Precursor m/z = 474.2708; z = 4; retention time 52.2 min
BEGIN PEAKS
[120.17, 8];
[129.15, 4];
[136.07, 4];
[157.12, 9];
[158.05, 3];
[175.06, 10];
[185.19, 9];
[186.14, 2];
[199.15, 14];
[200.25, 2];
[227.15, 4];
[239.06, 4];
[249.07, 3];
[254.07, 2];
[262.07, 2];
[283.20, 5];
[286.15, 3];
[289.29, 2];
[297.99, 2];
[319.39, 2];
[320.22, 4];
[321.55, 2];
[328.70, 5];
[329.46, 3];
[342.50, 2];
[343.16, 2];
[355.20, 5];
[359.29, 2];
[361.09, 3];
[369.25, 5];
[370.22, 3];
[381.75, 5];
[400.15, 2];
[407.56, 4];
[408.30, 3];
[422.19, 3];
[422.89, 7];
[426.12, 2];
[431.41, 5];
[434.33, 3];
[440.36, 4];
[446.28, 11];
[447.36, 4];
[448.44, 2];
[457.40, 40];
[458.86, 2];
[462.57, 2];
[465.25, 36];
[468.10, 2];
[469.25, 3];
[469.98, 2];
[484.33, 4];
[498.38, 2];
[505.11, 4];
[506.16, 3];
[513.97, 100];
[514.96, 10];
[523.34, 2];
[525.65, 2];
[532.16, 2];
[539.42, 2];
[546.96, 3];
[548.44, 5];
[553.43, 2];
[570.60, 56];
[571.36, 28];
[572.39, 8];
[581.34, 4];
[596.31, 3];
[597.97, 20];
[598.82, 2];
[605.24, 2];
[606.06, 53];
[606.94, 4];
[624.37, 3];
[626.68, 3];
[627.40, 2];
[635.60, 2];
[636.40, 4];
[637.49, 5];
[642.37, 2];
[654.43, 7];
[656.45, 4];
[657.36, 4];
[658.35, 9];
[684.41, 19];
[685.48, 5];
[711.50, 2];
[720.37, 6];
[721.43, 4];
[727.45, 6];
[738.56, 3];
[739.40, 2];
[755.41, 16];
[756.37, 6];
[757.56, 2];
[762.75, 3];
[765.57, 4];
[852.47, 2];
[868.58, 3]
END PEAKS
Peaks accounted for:
157.12: y1-H2O
175.06: y1
359.29: y3
446.28: y4
447.36: y4 13C
457.40: y8²⁺
513.97: y9²⁺
570.60: y10²⁺
606.06: y11²⁺
658.35: y6
684.41: b6
685.48: b6 13C
755.41: b7
756.37: b7 13C
868.58: b8
Putative peptide: NRQDGLAILVRPDSAIR [99%]
PTMs: none
Formula: C80H140N28O25
Calculated mass: 1893.0544 Da
Precursor error: -0.2 ppm
Intensity explained: 48%
Bonds covered: 8 of 16
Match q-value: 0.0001
Measured neutral mass: 1893.054 Da
Stretches of unproven order: N1-L6, V10-R11, P12-D13, A15-I16

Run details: Source species: Methylorubrum extorquens PA1. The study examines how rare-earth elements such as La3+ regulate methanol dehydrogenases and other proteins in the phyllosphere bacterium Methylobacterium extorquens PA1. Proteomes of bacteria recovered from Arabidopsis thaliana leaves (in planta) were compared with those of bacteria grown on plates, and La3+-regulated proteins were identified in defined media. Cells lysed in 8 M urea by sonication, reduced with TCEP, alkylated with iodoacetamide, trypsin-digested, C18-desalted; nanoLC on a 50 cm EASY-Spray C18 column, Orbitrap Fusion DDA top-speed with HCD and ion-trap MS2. Experimental condition: strain: PA1; material: bacterial cells; setting: in planta (Arabidopsis thaliana phyllosphere). Proteins were subjected to digestion with trypsin. The mass spectrometer used was Orbitrap Fusion, with HCD as the fragmentation method. Fragments were measured at unit resolution, so match them within 0.5 m/z.